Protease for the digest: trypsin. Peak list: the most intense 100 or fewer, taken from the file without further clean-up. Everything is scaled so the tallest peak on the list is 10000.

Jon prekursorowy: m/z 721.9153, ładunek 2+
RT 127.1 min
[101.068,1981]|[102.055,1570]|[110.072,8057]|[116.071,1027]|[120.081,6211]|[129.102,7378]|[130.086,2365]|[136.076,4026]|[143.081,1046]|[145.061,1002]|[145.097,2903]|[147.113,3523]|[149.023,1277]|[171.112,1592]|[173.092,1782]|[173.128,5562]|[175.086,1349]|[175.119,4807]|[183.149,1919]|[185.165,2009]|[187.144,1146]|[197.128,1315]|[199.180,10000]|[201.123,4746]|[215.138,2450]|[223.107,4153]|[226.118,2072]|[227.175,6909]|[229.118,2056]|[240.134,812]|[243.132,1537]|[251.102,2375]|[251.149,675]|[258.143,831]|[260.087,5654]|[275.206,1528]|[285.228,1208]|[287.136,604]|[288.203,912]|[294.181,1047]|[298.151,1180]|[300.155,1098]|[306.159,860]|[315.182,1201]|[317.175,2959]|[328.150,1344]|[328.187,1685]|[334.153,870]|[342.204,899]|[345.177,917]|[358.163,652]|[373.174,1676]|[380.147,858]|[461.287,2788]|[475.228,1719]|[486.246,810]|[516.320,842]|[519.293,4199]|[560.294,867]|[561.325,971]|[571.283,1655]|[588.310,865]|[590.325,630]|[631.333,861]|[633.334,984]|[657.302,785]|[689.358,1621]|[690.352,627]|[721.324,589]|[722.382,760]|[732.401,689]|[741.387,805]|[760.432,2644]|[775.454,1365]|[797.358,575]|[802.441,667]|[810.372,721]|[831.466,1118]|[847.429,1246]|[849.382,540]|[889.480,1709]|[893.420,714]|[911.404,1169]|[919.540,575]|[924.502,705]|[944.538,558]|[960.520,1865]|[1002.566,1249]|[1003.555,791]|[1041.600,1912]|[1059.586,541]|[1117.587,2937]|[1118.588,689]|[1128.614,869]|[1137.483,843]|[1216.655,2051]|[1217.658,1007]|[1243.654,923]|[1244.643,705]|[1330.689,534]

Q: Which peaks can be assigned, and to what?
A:
  147.113 y1+ +K
  275.206 y2+ +K
  461.287 y3+ +W
  590.325 y4+ +E
  760.432 y6+ +GL
  889.480 y7+ +E
  1002.566 y8+ +L
  1117.587 y9+ +D
  1216.655 y10+ +V
  227.175 b2+ +IL
  129.102 y1-H2O+
  130.086 y1-NH3+
  199.180 a2+
  300.155 int LEG
  328.187 int LVD
  102.055 imm(E)
  1118.588 y9+ isotope
  1217.658 y10+ isotope

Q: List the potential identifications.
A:
* ILVDLEGLEWKK (very strong, 99%)